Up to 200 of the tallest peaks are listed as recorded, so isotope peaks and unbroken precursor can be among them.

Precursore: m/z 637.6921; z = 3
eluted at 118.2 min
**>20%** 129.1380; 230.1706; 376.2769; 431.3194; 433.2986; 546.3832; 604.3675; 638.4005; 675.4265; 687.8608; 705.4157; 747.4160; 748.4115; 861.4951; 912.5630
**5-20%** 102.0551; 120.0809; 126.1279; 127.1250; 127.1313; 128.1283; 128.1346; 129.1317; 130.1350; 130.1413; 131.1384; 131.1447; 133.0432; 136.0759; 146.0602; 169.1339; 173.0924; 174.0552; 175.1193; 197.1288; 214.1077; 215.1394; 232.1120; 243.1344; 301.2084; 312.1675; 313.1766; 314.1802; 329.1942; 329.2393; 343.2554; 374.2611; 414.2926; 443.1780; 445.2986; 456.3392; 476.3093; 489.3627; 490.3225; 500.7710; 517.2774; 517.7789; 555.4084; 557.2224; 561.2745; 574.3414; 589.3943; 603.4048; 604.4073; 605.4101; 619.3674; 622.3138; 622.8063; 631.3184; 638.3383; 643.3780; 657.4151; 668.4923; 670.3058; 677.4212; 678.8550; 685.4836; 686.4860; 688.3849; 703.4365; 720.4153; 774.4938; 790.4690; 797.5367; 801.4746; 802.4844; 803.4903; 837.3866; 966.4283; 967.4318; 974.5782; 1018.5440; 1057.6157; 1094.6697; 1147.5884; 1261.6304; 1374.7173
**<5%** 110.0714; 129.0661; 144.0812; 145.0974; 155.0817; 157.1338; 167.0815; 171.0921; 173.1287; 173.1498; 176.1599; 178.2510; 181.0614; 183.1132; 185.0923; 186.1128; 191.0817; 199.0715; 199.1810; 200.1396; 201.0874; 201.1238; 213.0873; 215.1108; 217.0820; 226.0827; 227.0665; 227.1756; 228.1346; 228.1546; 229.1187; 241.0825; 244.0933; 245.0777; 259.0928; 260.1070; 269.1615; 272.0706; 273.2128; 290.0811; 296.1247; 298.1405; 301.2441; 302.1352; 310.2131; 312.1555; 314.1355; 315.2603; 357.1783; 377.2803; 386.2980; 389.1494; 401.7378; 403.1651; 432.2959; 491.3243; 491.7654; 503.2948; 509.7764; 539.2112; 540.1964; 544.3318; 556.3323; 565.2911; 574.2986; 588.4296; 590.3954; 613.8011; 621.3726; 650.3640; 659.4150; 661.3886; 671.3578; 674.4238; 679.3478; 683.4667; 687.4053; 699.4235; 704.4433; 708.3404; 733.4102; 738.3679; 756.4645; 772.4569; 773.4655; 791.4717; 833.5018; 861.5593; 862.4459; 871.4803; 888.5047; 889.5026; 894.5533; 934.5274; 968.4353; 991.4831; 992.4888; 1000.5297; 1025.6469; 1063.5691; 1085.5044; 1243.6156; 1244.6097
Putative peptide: (tmt)-SEDFEEFLPVLK(tmt) - 0.90
Mods: a TMT 6/10/11-plex tag on the N-terminus and a TMT 6/10/11-plex tag on K12; Elemental formula: C84[13C]8H141N15[15N]2O26; Monoisotopic mass: 1910.0443 Da; Error: +5.3 ppm; Bond coverage: 9 of 11; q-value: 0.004; From protein: 2-hydroxy-3-oxopropionate reductase (Dhaf_1173, B8G116); Location: 140-151; Species: Desulfitobacterium hafniense; Observed mass: 1910.054 Da
Fragment matches: 376.2769 y1, 489.3627 y2, 588.4296 y3, 685.4836 y4, 733.4102 y10^2, 561.2745 b3, 708.3404 b4, 837.3866 b5, 966.4283 b6, 102.0551 immonium E, 120.0809 immonium F, 230.1706 intact tag, 126.1279 reporter ion, 127.1250 reporter ion, 127.1313 reporter ion, 128.1283 reporter ion, 128.1346 reporter ion, 129.1317 reporter ion, 129.1380 reporter ion, 130.1350 reporter ion, 130.1413 reporter ion, 131.1384 reporter ion, 131.1447 reporter ion, 377.2803 y1 13C, 686.4860 y4 13C, 967.4318 b6 13C, 968.4353 b6 13C2

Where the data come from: Source organism: Desulfitobacterium hafniense DCB-2. The protease here was trypsin. Note that the data were acquired on Orbitrap Fusion Lumos with HCD fragmentation.